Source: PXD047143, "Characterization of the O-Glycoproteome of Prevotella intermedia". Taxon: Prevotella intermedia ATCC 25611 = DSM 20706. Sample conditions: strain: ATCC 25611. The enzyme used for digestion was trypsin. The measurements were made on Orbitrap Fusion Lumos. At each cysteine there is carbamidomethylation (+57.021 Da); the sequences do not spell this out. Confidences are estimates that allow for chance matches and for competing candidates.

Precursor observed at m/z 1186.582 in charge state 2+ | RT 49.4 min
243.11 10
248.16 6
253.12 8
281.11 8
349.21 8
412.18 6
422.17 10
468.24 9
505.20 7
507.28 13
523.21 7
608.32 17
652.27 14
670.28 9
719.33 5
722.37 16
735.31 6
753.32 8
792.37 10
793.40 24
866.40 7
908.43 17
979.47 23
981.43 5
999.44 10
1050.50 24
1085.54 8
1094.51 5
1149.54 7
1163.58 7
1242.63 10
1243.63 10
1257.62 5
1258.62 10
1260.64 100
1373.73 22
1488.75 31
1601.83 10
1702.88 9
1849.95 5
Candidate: no confident match